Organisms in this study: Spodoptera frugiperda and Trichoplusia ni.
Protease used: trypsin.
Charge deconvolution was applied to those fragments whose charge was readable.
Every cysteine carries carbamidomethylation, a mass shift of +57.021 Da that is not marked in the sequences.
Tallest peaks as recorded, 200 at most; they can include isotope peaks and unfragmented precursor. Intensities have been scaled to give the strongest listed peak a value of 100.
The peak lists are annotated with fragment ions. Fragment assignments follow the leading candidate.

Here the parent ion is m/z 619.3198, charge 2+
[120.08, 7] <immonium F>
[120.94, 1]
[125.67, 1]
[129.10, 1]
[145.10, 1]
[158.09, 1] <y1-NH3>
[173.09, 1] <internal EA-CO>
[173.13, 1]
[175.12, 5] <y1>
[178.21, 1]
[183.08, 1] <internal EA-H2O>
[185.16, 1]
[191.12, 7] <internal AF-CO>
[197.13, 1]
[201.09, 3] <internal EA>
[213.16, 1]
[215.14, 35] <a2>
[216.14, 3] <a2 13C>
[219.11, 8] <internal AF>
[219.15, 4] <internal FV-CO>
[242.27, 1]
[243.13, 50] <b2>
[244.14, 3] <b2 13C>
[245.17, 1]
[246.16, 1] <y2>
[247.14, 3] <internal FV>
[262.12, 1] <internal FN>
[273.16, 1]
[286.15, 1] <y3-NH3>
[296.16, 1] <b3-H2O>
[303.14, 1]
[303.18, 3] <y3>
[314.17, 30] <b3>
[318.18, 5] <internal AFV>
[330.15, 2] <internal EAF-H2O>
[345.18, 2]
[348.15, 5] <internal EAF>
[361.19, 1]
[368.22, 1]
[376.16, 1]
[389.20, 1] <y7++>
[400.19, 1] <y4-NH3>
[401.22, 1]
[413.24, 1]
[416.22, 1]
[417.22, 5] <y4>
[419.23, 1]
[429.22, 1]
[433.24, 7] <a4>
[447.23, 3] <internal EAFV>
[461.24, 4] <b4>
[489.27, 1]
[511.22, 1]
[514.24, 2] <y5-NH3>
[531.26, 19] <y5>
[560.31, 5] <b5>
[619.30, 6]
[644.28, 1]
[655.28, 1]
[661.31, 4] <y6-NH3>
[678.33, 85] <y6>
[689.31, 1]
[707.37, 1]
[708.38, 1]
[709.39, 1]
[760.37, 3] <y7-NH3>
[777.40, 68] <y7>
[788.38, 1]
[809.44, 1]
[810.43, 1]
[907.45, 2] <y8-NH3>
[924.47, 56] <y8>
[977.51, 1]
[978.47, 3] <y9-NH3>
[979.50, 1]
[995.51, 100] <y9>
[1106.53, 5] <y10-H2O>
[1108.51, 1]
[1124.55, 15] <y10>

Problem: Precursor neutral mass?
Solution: The value is 1236.625 Da, the product of (m/z − 1.00728) and 2.

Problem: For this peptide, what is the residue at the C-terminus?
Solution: The residue is arginine (R).

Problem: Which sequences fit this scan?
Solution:
1. LEAFVFNNGAR: 0.99

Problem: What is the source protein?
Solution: SFRICE_019474 (Tsg101, A0A1V0JHU5, Spodoptera frugiperda), residues 39 to 49; it is shared, with other genes numbering 1.

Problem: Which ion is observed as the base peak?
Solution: At m/z 995.51 the ion is y9, which denotes the last 9 residues (AFVFNNGAR), charge 1+.